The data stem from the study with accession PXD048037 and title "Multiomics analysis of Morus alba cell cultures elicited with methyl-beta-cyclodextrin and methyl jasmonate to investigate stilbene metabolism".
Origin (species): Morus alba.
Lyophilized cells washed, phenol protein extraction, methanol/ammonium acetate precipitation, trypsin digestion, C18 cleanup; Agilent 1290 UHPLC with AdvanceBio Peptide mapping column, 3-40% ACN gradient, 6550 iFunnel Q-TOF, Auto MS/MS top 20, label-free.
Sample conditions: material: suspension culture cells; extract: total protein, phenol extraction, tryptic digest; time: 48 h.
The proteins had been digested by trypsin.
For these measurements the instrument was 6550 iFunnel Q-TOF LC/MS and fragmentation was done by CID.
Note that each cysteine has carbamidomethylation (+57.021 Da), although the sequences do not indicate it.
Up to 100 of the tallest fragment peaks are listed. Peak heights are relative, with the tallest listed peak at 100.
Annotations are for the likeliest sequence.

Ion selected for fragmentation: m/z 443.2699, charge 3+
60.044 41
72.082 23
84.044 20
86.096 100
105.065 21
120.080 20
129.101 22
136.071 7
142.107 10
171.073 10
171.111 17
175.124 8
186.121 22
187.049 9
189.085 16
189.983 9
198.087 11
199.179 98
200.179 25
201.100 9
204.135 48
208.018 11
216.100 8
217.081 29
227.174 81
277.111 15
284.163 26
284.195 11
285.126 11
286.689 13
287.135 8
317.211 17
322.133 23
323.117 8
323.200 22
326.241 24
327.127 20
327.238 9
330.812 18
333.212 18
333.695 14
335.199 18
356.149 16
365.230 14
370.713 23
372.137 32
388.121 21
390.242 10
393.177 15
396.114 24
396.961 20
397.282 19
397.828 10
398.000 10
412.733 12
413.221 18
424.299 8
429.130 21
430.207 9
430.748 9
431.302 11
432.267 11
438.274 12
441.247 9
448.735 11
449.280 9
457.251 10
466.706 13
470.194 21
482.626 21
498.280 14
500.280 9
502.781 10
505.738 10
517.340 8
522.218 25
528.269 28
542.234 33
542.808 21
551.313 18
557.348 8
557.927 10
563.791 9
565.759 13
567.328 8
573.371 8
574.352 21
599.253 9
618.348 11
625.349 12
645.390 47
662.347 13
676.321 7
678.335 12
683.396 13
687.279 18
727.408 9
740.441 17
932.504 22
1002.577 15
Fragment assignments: y2 at 204.135, y5 at 517.340, y6 at 574.352, y7 at 645.390, y7^2 at 323.200, y9^2 at 430.748, y11 at 1002.577, y12^2 at 551.313, b2 at 227.174, b3 at 326.241, b4 at 397.282, b7 at 683.396, y1-18 at 129.101, y10-18^2 at 457.251, y12-17^2 at 542.808, a2 at 199.179, internal-LVA at 284.195, internal-ASQ at 287.135, immonium S at 60.044, immonium V at 72.082, immonium Q-17 at 84.044, immonium L/I at 86.096
Ranked matches:
1) LLVAASQAGSLIGK - secure, 99%
Modifications: none | Molecular formula: C59H106N16O18 | Bonds covered: 8 of 13 | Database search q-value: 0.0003 | Observed mass: 1326.788 Da | Order taken from the database: S6-Q7, S10-I12, G13-K14